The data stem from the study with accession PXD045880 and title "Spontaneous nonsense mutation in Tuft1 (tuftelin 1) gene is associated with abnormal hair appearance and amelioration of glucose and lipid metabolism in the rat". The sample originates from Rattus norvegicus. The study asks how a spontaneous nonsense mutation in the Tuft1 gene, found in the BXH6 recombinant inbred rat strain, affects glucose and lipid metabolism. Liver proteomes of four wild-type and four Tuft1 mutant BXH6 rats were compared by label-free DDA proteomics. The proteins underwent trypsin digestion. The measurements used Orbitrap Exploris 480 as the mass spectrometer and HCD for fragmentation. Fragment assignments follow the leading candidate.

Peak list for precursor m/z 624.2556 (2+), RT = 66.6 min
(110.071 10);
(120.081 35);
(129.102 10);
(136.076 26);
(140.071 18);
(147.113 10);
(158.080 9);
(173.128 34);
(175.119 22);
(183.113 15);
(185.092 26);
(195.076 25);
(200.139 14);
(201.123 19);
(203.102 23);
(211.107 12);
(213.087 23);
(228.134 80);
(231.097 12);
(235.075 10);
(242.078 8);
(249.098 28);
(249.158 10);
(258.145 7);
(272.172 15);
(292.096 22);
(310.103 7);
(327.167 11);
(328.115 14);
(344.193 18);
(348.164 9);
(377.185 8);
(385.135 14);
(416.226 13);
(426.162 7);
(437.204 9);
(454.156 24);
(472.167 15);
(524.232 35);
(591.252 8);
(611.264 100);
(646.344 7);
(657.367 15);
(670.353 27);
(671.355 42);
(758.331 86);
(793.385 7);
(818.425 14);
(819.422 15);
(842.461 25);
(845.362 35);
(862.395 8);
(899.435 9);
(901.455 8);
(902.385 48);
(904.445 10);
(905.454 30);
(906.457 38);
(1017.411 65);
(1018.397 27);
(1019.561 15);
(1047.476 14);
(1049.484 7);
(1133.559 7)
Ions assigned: 175.119 is y1 | 524.232 is y4 | 611.264 is y5 | 758.331 is y6 | 845.362 is y7 | 902.385 is y8 | 1017.411 is y9 | 231.097 is b2 | 213.087 is b2-H2O | 328.115 is b3-H2O | 385.135 is b4-H2O | 472.167 is b5-H2O | 203.102 is a2 | 120.081 is Imm-F
Assignment: ETDGSFSSC(mmts)LR
Match probability: 99%
Formula: C49H78N14O20S2
Backbone bonds with an ion: 7 of 10
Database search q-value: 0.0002
Species: Rattus norvegicus
Neutral mass: 1246.497 Da